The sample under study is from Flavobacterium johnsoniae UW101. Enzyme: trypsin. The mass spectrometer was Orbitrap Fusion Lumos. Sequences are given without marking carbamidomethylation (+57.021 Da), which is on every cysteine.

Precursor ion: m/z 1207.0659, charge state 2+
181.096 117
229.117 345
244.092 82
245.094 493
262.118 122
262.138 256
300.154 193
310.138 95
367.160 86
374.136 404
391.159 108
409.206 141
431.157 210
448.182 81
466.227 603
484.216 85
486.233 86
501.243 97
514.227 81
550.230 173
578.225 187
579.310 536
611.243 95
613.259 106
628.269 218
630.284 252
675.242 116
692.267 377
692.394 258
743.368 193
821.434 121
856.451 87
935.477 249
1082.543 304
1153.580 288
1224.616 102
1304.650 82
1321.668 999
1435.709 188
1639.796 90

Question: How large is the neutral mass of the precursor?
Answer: Result 2412.117 Da; calc: (m/z − 1.00728) × 2.

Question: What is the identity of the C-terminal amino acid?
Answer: Lysine [K].

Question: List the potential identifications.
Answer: IDATPM(+15.99)EGFNPAAFNEILGFDK, probability 99%

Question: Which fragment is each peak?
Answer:
262.14  y2
409.21  y3
466.23  y4
579.31  y5
692.39  y6
821.43  y7
935.48  y8
1082.54  y9
1153.58  y10
1224.62  y11
1321.67  y12
1435.71  y13
1639.80  y15
229.12  b2
300.15  b3
1304.65  y12-NH3
244.09  NE internal
245.09  PM(+15.99) internal
262.12  FN internal
374.14  PM(+15.99)E internal
391.16  FNE internal
431.16  PM(+15.99)EG internal
448.18  EGFN internal
501.24  PAAFN internal
578.23  PM(+15.99)EGF internal
630.28  PAAFNE internal
692.27  PM(+15.99)EGFN internal

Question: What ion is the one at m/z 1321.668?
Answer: m/z 1321.668 is identified as y12, representing the last 12 residues (PAAFNEILGFDK), charge 1+.